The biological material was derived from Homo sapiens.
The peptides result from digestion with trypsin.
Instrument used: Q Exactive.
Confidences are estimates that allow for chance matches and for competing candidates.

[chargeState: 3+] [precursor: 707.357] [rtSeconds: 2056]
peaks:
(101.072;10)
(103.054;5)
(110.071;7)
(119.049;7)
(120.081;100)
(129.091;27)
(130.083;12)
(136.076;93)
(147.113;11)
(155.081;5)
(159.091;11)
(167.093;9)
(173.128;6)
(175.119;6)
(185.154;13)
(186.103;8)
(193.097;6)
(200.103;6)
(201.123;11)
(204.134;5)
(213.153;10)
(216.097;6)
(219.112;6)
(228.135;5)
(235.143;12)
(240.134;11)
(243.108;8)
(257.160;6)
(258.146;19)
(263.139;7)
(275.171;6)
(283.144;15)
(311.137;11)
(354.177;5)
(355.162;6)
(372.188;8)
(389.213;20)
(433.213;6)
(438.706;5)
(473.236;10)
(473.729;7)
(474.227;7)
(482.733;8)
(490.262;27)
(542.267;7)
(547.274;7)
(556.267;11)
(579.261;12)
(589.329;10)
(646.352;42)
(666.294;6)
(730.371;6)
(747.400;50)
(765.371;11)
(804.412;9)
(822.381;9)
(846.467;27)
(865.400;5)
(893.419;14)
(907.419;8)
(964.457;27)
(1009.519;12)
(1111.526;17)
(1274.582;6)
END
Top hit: [Carbamidomethyl]-GQQHASVGAAFYVTGVTNQK - low or GQQH[Carbamidomethyl]ASVGAAFYVTGVTNQK - very low
The site of the modification is ambiguous.
Labelled peaks (best match): 101.072 immonium Q, 110.071 immonium H, 120.081 immonium F, 136.076 immonium Y, 147.113 y1, 173.128 internal-VT-CO, 200.103 internal-GAA, 201.123 internal-VT, 216.097 internal-TN, 219.112 internal-AF, 228.135 internal-VGA, 235.143 internal-YV-CO, 243.108 b2, 257.160 y2-H2O, 258.146 y2-NH3, 263.139 internal-YV, 275.171 y2, 283.144 internal-FY-CO, 311.137 internal-FY, 372.188 y3-NH3, 389.213 y3, 438.706 b9-NH3²⁺, 473.236 y4-NH3, 473.729 b10-H2O²⁺, 474.227 b10-H2O²⁺ isotope, 482.733 b10²⁺, 490.262 y4, 556.267 b11²⁺, 579.261 b5, 589.329 y5, 646.352 y6, 666.294 b6, 730.371 y7-NH3, 747.400 y7, 765.371 b7, 822.381 b8, 846.467 y8, 893.419 b9, 964.457 b10, 1009.519 y9, 1111.526 b11, 1274.582 b12